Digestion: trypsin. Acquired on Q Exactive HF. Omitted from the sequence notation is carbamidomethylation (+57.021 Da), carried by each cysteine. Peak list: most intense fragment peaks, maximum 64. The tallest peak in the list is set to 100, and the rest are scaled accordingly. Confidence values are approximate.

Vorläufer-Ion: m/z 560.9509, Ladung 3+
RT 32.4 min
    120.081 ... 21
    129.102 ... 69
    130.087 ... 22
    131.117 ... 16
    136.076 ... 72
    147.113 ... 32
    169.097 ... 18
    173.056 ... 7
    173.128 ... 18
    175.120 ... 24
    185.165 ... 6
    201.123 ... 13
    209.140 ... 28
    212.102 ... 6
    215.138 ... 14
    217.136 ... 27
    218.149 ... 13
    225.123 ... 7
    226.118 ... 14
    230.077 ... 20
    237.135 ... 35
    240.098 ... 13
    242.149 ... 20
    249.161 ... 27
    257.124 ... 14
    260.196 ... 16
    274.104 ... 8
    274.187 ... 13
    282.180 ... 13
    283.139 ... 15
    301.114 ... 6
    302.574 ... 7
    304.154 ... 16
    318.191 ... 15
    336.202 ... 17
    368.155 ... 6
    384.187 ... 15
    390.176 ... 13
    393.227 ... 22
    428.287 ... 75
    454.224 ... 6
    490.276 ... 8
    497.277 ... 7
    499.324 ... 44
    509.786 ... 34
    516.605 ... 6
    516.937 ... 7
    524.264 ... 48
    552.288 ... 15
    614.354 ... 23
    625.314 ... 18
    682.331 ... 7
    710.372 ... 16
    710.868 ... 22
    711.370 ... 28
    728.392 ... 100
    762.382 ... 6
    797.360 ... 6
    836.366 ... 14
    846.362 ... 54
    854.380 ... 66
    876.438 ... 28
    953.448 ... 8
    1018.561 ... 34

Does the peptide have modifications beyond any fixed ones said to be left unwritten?
Negative.

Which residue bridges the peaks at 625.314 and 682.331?
Gap: 57.017 | Match: glycine (G) | Residue mass: 57.021

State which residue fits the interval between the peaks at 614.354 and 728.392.
Peak-to-peak difference 114.038; matches asparagine (N), residue mass 114.043.

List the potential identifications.
HVVGMTGDGVNDAPALK (prob. 99%)

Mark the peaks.
129.102 y_1-H2O | 130.087 y_1-NH3 | 147.113 y_1 | 169.097 AP internal | 173.056 GD internal | 209.140 a_2 | 230.077 ND internal | 237.135 b_2 | 260.196 y_2 | 274.104 TGD internal | 282.180 PAL internal | 301.114 NDA internal | 304.154 b_6-H2O++ | 318.191 b_3-H2O | 336.202 b_3 | 390.176 b_8-H2O++ | 393.227 b_4 | 428.287 y_4 | 499.324 y_5 | 524.264 b_5 | 614.354 y_6 | 625.314 b_6 | 682.331 b_7 | 711.370 y_7-NH3 | 728.392 y_7 | 797.360 b_8 | 836.366 b_9-H2O | 854.380 b_9 | 953.448 b_10

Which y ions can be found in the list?
y1, y2, y4, y5, y6 and y7.